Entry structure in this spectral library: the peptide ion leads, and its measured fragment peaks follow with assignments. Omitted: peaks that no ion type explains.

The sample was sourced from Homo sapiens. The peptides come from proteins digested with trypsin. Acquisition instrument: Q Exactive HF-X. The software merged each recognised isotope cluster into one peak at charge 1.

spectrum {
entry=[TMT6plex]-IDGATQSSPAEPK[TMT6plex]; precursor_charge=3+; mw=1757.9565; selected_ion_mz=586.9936
peak,m/e,Abund,Annotation
1,971.503,0.05,b8-H2O
2,902.480,0.05,b7
3,884.469,0.11,b7-H2O
4,815.449,0.09,b6
5,797.438,0.08,b6-H2O
6,770.464,0.20,y5
7,687.389,0.22,b5
8,673.410,0.11,y4
9,669.379,0.25,b5-H2O
10,659.394,0.04,a5
11,602.373,0.09,y3
12,584.362,0.08,y3-H2O
13,515.304,0.17,b3
14,473.330,1.00,y2
15,458.283,0.15,b2
16,376.277,0.24,y1
17,343.255,0.12,b1
18,315.260,0.06,a1
19,298.139,0.14,internal PAE
20,237.169,0.07,y2²⁺
21,230.171,0.40,cleaved tag
22,230.114,0.04,internal TQ
23,216.099,0.10,internal QS
24,212.104,0.04,internal TQ-H2O
25,198.088,0.06,internal QS-H2O
26,169.098,0.24,internal PA
27,141.103,0.15,internal PA-CO
28,102.055,0.07,imm. E
29,101.071,0.08,imm. Q
}
How sure: very high

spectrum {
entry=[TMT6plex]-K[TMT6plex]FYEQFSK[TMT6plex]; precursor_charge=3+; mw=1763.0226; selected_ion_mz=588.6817
peak,m/e,Abund,Annotation
1,1154.665,0.32,b5
2,1126.669,0.21,a5
3,1026.604,0.37,b4
4,998.611,0.31,a4
5,869.567,0.30,a3
6,738.436,0.16,y4
7,734.498,0.21,b2
8,721.408,0.07,y4-NH3
9,706.503,0.27,a2
10,610.378,0.23,y3
11,559.435,0.17,a1
12,463.309,0.32,y2
13,376.277,0.28,y1
14,230.171,1.00,cleaved tag
15,136.076,0.09,imm. Y
16,120.081,0.34,imm. F
}
How sure: very high

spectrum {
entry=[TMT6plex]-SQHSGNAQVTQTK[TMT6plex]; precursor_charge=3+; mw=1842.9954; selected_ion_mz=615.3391
peak,m/e,Abund,Annotation
1,706.429,0.54,y4
2,689.407,0.12,y4-NH3
3,477.324,0.43,y2
4,456.232,0.40,b7²⁺
5,445.262,0.14,b2
6,420.712,1.00,b6²⁺
7,376.277,0.37,y1
8,335.180,0.15,b4²⁺
9,230.171,0.77,cleaved tag
}
How sure: very high

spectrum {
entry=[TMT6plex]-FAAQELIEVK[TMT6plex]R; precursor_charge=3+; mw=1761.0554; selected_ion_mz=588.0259
peak,m/e,Abund,Annotation
1,1314.798,0.12,y9
2,1115.702,0.08,y7
3,889.500,0.22,b6
4,873.574,0.10,y5
5,776.417,0.59,b5
6,760.489,0.11,y4
7,743.462,0.16,y4-NH3
8,647.374,0.35,b4
9,631.447,0.27,y3
10,519.315,0.35,b3
11,515.352,0.11,y2-NH3
12,493.833,0.08,y6²⁺
13,448.277,0.23,b2
14,377.240,0.21,b1
15,349.244,0.15,a1
16,230.171,1.00,cleaved tag
17,175.119,0.65,y1
18,120.081,0.17,imm. F
19,112.087,0.08,imm. R-NH3
20,102.055,0.13,imm. E
21,101.071,0.08,imm. Q
}
How sure: very high

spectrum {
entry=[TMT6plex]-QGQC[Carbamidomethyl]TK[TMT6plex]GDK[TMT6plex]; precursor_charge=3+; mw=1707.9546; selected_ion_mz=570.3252
peak,m/e,Abund,Annotation
1,1708.965,1.00,parent
2,1351.744,0.12,y8
3,1333.698,0.13,b8
4,583.837,0.03,y6²⁺
5,548.325,0.06,y3
6,453.294,0.02,y4²⁺
7,376.276,0.14,y1
8,358.229,0.08,b1
9,330.234,0.07,a1
10,230.171,0.38,cleaved tag
}
How sure: very high